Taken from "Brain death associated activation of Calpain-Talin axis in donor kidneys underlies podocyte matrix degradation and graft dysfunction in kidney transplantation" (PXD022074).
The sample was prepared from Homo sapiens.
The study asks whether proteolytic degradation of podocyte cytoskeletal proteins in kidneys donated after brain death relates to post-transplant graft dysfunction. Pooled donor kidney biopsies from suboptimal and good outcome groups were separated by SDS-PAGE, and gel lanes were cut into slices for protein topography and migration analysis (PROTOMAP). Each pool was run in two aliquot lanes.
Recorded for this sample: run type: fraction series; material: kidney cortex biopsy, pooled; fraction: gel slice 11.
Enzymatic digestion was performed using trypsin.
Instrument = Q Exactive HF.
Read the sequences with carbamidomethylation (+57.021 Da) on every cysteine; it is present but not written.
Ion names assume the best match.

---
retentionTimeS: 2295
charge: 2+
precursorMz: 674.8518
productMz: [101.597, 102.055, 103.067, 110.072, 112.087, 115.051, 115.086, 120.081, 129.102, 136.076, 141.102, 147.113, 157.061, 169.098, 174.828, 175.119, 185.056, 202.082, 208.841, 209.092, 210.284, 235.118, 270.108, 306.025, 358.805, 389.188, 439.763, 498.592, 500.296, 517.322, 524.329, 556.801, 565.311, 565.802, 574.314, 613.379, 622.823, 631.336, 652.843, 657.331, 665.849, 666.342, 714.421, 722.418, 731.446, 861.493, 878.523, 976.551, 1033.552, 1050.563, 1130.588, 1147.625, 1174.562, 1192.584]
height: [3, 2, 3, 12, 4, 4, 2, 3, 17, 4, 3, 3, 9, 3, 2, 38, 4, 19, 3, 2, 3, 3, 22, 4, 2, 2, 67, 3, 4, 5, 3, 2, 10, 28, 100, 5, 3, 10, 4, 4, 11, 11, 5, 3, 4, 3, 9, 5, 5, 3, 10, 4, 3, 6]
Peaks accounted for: 175.119 = y1 +R | 517.322 = y4 +SVR | 731.446 = y6 +TL | 878.523 = y7 +F | 439.763 = y7^2 | 1050.563 = y9 +GD | 1147.625 = y10 +P | 574.314 = y10^2 | 631.336 = y11^2 +N | 202.082 = b2 +SN | 500.296 = y4-17 | 613.379 = y5-17 | 714.421 = y6-17 | 861.493 = y7-17 | 1033.552 = y9-17 | 1130.588 = y10-17 | 565.311 = y10-18^2 | 565.802 = y10-17^2 | 622.823 = y11-17^2 | 185.056 = b2-17 | 665.849 = precursor-18^2 | 666.342 = precursor-17^2 | 270.108 = internal PGD | 112.087 = R-17 immonium | 120.081 = F immonium
Leading candidate: SNPGDFTLSVRR [near certain, 99%]
Modified residues: none
Elemental formula: C57H93N19O19
Precursor mass error: -0.3 ppm
Explained intensity: 76%
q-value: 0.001
Stretches of unproven order: G4-D5, T7-L8, S9-R11